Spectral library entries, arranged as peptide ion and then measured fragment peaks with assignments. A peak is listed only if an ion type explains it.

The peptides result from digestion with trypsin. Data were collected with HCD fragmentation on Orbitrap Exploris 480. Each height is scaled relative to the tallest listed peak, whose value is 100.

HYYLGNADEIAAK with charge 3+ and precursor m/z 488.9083
m/z 110.071 I 32 (imm H)
m/z 129.102 I 41 (y1-H2O)
m/z 130.086 I 15 (y1-NH3)
m/z 136.075 I 100 (imm Y)
m/z 145.096 I 6 (y3++)
m/z 147.112 I 27 (y1)
m/z 201.123 I 6 (y2-NH3)
m/z 218.149 I 12 (y2)
m/z 273.134 I 7 (a2)
m/z 289.186 I 13 (y3)
m/z 301.126 I 13 (b2)
m/z 402.269 I 7 (y4)
m/z 446.179 I 13 (b3-H2O)
m/z 464.190 I 18 (b3)
m/z 531.317 I 9 (y5)
m/z 577.272 I 7 (b4)
m/z 634.297 I 9 (b5)
m/z 646.339 I 9 (y6)
m/z 717.379 I 5 (y7)
m/z 748.333 I 6 (b6)
Certainty: 0.99

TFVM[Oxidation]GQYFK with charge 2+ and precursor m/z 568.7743
m/z 120.080 I 49 (imm F)
m/z 129.102 I 59 (y1-H2O)
m/z 130.086 I 22 (y1-NH3)
m/z 136.075 I 30 (imm Y)
m/z 147.112 I 37 (y1)
m/z 221.128 I 100 (a2)
m/z 249.123 I 32 (b2)
m/z 294.180 I 9 (y2)
m/z 333.121 I 5 (int(M[Oxidation]GQ))
m/z 349.149 I 6 (int(GQY))
m/z 457.243 I 11 (y3)
m/z 496.187 I 3 (int(M[Oxidation]GQY))
m/z 642.320 I 17 (y5)
m/z 725.357 I 16 (y6-CH4SO)
m/z 789.356 I 17 (y6)
m/z 824.427 I 21 (y7-CH4SO)
m/z 888.423 I 14 (y7)
Certainty: 0.99

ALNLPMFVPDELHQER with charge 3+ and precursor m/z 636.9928
m/z 110.071 I 16 (imm H)
m/z 120.080 I 61 (imm F)
m/z 157.133 I 95 (a2)
m/z 158.092 I 6 (y1-NH3)
m/z 175.118 I 22 (y1)
m/z 185.128 I 68 (b2)
m/z 299.170 I 58 (b3)
m/z 376.166 I 47 (int(PMF))
m/z 475.233 I 7 (int(PMFV))
m/z 512.242 I 23 (y8++)
m/z 569.276 I 8 (y4)
m/z 811.399 I 13 (y6)
m/z 926.417 I 7 (y7)
m/z 1006.460 I 6 (y8-NH3)
m/z 1023.479 I 100 (y8)
m/z 1122.556 I 14 (y9)
m/z 1269.607 I 13 (y10)
Certainty: 0.99

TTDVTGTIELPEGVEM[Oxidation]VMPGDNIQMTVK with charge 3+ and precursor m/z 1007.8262
m/z 129.101 I 38 (y1-H2O)
m/z 130.085 I 12 (y1-NH3)
m/z 147.111 I 20 (y1)
m/z 185.090 I 7 (b2-H2O)
m/z 203.102 I 7 (b2)
m/z 229.153 I 6 (y2-NH3)
m/z 284.122 I 12 (int(PEG))
m/z 318.125 I 16 (b3)
m/z 347.224 I 7 (y3)
m/z 376.148 I 6 (int(VEM[Oxidation]))
m/z 383.191 I 16 (int(PEGV))
m/z 417.195 I 8 (b4)
m/z 478.265 I 9 (y4)
m/z 512.231 I 12 (int(PEGVE))
m/z 518.236 I 9 (b5)
m/z 551.777 I 19 (y10++)
m/z 589.290 I 6 (y5-NH3)
m/z 606.324 I 11 (y5)
m/z 617.291 I 8 (y11++)
m/z 658.303 I 14 (b7-H2O)
m/z 676.306 I 9 (b7)
m/z 771.383 I 10 (b8-H2O)
m/z 789.385 I 7 (b8)
m/z 833.446 I 11 (y7)
m/z 900.428 I 8 (b9-H2O)
m/z 918.430 I 8 (b9)
m/z 1005.492 I 12 (y9)
m/z 1013.510 I 14 (b10-H2O)
m/z 1031.508 I 13 (b10)
m/z 1084.536 I 6 (y10-H2O)
m/z 1085.531 I 7 (y10-NH3)
m/z 1102.546 I 100 (y10)
m/z 1233.594 I 20 (y11)
m/z 1332.650 I 6 (y12)
m/z 1590.736 I 6 (y14-H2O)
Certainty: 0.99